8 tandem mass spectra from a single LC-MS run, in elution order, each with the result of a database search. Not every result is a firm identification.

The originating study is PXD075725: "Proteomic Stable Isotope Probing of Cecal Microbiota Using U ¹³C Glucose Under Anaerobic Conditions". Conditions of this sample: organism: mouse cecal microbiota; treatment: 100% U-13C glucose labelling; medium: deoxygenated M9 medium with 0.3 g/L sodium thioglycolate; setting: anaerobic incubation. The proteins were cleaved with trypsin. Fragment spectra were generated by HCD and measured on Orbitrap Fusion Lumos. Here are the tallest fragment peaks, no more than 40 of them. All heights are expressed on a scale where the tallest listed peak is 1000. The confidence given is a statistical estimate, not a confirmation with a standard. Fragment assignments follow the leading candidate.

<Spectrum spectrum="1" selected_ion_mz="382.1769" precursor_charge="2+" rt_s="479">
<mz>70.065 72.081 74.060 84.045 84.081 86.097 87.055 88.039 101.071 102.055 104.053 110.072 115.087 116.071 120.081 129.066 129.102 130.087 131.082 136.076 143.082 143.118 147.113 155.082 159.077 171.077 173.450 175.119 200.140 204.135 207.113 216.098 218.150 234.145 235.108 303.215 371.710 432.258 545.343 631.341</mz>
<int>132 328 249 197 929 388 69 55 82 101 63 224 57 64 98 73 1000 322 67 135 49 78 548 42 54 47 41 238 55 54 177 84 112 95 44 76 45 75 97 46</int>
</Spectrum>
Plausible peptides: no reliable match
Neutral mass: 762.339 Da

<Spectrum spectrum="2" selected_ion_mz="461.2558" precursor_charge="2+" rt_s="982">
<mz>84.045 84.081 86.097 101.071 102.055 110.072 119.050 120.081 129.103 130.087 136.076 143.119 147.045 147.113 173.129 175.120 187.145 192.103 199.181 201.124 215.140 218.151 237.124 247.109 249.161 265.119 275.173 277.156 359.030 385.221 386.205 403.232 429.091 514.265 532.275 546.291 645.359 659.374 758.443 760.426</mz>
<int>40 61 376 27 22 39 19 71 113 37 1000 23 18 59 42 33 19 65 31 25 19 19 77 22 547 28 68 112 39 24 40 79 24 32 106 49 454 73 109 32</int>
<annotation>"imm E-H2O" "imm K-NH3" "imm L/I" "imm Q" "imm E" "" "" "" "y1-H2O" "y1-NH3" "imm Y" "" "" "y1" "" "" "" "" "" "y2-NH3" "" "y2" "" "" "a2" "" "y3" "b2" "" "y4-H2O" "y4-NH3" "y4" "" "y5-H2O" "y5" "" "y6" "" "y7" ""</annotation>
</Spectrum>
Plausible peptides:
#1 YLLEQGAK - 99%
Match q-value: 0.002
Neutral mass: 920.497 Da

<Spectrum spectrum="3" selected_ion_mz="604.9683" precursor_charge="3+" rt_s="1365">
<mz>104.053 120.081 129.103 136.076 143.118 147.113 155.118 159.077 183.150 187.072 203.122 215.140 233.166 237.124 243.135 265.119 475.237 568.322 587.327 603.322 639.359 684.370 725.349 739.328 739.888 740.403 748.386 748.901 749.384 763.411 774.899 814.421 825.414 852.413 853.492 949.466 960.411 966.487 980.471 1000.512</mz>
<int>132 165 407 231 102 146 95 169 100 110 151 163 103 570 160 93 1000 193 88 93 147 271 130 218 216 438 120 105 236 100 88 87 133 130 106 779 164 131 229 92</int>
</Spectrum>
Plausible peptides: unknown
Neutral mass: 1811.883 Da

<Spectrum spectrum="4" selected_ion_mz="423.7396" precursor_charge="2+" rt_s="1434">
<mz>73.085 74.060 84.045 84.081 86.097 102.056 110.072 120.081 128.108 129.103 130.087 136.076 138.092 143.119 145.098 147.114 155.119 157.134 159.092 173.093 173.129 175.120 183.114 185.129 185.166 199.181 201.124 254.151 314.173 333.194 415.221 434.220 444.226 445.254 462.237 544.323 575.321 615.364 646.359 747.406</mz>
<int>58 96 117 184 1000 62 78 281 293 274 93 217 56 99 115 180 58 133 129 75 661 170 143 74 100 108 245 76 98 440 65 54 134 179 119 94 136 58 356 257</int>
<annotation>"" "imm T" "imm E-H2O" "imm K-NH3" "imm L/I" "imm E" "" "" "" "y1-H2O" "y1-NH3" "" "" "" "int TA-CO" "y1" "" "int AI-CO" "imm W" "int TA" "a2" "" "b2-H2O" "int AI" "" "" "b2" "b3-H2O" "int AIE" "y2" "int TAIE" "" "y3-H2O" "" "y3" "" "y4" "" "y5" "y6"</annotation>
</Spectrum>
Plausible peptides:
#1 VTAIEWK - 95%
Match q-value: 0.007
Neutral mass: 845.465 Da

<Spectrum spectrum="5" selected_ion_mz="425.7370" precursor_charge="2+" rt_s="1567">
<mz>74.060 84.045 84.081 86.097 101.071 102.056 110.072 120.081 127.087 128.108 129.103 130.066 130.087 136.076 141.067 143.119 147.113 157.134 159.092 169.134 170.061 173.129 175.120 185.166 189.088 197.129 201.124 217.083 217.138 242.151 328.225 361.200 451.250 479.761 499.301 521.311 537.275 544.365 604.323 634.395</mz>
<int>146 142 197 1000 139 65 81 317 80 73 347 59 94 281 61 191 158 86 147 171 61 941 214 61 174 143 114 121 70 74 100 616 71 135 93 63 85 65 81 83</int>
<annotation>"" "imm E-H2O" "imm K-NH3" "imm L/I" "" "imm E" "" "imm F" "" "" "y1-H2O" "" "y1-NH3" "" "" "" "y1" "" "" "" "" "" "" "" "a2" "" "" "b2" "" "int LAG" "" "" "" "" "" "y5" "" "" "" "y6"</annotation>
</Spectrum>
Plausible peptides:
#1 SELAGFVK - 50%
Neutral mass: 849.459 Da

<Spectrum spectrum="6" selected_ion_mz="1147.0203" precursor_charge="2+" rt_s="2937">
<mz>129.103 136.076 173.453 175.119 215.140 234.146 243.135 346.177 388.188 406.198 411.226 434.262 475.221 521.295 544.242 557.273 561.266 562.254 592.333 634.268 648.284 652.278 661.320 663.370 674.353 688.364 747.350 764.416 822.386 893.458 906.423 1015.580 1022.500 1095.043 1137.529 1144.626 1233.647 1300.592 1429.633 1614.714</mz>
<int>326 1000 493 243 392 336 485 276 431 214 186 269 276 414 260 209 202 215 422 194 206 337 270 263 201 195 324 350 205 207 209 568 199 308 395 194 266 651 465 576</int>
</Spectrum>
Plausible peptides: no confident match
Neutral mass: 2292.026 Da

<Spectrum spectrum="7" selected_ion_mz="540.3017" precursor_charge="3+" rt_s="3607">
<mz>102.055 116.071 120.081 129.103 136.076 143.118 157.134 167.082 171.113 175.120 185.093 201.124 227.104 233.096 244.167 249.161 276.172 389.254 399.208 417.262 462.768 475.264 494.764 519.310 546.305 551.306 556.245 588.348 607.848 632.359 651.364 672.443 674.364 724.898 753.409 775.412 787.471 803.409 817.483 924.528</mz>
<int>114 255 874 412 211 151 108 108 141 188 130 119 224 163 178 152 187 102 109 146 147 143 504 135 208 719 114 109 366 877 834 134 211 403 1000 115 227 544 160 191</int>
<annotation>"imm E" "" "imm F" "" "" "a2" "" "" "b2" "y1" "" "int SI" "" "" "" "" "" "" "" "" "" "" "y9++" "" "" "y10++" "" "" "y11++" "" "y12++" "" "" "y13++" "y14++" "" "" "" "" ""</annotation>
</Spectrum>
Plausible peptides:
#1 LGFSILGTGEELARR - 99%
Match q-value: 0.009
Neutral mass: 1617.883 Da

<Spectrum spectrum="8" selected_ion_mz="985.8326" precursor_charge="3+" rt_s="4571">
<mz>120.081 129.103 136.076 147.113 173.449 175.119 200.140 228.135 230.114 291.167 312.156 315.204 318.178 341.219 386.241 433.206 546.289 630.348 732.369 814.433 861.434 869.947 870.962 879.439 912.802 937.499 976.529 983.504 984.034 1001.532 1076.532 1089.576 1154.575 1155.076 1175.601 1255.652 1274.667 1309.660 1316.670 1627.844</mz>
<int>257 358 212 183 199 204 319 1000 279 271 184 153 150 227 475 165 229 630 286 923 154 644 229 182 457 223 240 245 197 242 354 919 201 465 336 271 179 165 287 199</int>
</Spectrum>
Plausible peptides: no peptide assigned
Neutral mass: 2954.476 Da